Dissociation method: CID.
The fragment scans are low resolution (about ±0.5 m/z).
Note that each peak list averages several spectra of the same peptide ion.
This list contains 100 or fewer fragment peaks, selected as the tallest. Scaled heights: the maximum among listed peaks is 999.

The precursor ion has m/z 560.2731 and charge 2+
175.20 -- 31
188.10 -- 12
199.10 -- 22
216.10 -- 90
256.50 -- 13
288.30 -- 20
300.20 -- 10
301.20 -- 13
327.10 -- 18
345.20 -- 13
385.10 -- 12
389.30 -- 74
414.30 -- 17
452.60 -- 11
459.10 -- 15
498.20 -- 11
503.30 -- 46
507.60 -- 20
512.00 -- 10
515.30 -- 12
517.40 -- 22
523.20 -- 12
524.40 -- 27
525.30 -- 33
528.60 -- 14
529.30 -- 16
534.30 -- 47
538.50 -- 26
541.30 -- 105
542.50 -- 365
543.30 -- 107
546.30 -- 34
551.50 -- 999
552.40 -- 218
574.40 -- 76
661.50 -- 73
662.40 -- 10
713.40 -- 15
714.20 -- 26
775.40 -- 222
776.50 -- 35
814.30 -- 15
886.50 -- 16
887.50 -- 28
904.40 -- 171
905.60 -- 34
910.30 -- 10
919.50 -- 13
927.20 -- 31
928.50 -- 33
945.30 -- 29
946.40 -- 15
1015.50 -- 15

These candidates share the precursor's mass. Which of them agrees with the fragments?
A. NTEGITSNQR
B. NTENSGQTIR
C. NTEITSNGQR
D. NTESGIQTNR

B, NTENSGQTIR.

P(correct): 0.99
Labelled peaks: 551.50 prec-H2O(2+); 775.40 y7; 904.40 y8; 216.10 b2; 574.40 y5; 389.30 y3; 661.50 y6; 503.30 y9(2+); 776.50 y7 13C; 546.30 b5; 905.60 y8 13C; 928.50 b9-NH3; 175.20 y1; 887.50 y8-NH3; 199.10 b2-NH3; 517.40 y4; 288.30 y2; 662.40 y6 13C